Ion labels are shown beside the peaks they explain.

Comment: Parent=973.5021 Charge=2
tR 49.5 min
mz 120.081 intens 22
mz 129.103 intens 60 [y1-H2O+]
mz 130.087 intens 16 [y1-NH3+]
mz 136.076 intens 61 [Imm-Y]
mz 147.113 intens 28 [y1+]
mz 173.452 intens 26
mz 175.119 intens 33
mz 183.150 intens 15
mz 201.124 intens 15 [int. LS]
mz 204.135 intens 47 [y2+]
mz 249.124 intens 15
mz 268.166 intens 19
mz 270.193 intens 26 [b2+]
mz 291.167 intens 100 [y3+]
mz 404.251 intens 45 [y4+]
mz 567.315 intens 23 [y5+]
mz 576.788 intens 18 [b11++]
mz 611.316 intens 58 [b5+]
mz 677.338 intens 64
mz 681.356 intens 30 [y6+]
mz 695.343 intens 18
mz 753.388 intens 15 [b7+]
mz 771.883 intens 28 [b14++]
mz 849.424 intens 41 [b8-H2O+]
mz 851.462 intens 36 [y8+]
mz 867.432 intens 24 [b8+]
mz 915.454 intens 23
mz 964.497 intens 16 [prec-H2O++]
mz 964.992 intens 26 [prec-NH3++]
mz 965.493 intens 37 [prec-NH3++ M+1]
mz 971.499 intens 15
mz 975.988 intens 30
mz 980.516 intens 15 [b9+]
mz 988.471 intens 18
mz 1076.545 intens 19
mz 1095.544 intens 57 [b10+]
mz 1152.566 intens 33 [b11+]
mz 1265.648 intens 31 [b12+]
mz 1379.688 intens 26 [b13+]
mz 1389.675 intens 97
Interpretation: RIPEDAANLDGINYLSGK
Confidence: 99%
Chemical formula: C84H136N24O29
Monoisotopic mass: 1944.9905 Da
Precursor mass error: -0.4 ppm
Intensity explained: 69%
Backbone bonds with an ion: 13 of 17
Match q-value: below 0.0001

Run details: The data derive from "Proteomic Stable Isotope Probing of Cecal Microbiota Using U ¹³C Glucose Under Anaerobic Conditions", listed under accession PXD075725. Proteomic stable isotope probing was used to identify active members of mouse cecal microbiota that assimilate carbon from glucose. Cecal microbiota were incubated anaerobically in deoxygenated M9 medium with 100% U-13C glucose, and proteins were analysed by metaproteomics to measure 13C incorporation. Experimental condition: organism: mouse cecal microbiota; treatment: 100% U-13C glucose labelling; medium: deoxygenated M9 medium with 0.3 g/L sodium thioglycolate; setting: anaerobic incubation. Protein cleavage by trypsin. Mass spectrometer Orbitrap Fusion Lumos, fragmentation HCD.